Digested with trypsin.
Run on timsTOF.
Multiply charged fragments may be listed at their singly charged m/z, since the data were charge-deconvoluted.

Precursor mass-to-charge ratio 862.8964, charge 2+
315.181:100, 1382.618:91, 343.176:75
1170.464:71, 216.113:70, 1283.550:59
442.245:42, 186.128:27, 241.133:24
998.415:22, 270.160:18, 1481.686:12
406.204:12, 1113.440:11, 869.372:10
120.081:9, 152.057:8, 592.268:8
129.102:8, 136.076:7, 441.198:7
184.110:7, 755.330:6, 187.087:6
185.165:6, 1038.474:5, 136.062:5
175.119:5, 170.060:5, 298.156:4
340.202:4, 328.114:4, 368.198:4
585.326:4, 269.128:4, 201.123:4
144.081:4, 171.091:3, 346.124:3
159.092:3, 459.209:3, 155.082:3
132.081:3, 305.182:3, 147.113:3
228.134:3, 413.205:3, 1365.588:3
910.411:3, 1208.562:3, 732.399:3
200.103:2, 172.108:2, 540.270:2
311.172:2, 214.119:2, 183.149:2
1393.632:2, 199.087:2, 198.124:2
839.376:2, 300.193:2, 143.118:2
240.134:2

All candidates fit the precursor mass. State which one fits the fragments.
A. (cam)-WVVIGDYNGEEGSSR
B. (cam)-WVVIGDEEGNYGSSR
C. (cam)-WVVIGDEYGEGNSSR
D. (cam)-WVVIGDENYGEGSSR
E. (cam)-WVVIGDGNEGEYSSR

Option D, (cam)-WVVIGDENYGEGSSR. The matched b and y ions number 10 for A, 11 for B, 10 for C, 13 for D and 9 for E.

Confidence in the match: 85%
Assigned peaks: y1 175.119; y4 406.204; y6 592.268; y7 755.330; y8 869.372; y9 998.415; y10 1113.440; y11 1170.464; y12 1283.550; y13 1382.618; y14 1481.686; b2 343.176; b3 442.245; y13-NH3 1365.588; a1 216.113; a2 315.181; imm. Y 136.076; imm. W 159.092